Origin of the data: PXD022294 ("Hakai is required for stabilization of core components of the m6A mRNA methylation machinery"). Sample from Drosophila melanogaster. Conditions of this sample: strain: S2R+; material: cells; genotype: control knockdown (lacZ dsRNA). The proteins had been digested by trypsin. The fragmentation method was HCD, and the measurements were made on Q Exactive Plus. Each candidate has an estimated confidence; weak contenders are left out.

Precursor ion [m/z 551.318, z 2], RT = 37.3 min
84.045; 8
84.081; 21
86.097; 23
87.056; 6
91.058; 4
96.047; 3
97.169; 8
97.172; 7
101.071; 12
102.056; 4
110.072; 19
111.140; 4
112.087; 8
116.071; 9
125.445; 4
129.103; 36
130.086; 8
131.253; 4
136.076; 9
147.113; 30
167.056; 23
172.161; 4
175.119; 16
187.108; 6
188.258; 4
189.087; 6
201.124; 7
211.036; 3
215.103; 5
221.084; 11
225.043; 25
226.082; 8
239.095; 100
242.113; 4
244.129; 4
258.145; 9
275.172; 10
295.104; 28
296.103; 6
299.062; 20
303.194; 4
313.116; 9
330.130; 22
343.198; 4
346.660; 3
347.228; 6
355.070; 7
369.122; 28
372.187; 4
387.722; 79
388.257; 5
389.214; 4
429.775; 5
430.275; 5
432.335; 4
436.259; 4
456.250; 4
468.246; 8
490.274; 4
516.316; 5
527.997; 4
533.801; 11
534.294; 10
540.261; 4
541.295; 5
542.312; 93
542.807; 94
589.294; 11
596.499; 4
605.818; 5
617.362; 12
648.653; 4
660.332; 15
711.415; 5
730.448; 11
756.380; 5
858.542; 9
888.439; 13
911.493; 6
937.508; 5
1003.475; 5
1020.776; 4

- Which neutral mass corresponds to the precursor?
  The calculation (m/z − 1.00728) × 2 returns 1100.621 Da.

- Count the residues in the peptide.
  9 residues.

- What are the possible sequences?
  QDKITQLQK (prob. 99%)

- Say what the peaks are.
  84.045	Imm-Q-NH3
84.081	Imm-K-NH3
86.097	Imm-L/I
101.071	a1
129.103	y1-H2O
130.086	y1-NH3
147.113	y1
226.082	b2-H2O
258.145	y2-NH3
275.172	y2
343.198	int. ITQ
372.187	b3
388.257	y3
429.775	y7^2
430.275	y7^2 iso1
468.246	b4-NH3
516.316	y4
542.312	precursor-H2O^2
542.807	precursor-NH3^2
617.362	y5
730.448	y6
858.542	y7
937.508	b8-H2O
Apparently also in the isolation window: VDDLAAEQNK [z=2] - b2 215.103, b3 330.130, y3 389.214, y5 589.294, y6 660.332, y8 888.439, y9 1003.475